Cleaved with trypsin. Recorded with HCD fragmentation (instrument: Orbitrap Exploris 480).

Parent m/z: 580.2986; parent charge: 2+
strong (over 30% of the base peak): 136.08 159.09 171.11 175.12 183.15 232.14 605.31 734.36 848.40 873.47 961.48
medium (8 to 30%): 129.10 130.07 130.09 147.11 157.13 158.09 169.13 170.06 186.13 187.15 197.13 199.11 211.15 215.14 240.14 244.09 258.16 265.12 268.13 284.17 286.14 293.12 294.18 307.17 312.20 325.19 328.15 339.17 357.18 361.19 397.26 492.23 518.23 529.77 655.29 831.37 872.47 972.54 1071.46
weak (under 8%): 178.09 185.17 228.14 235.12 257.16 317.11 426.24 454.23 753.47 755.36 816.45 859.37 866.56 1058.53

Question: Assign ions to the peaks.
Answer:
158.09	y1-NH3
171.11	a2
175.12	y1
183.15	int. PL-CO
199.11	b2
211.15	int. PL
228.14	int. LN
232.14	y2
244.09	int. NE
294.18	b3-H2O
312.20	b3
325.19	int. PLN
339.17	int. LNE-H2O
357.18	int. LNE
361.19	y3
426.24	b4
492.23	y4
529.77	y9++
605.31	y5
734.36	y6
831.37	y7-NH3
848.40	y7
961.48	y8
1058.53	y9

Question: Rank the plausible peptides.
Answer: TPLNEIMEGR
Confidence: 0.99
Lower-ranked matches: none

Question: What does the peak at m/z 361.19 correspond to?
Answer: The ion observed at m/z 361.19 is y3. It represents the last 3 residues (EGR), charge 1+.

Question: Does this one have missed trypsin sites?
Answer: The peptide contains none.

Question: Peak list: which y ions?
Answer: y1, y2, y3, y4, y5, y6, y7, y8 and y9.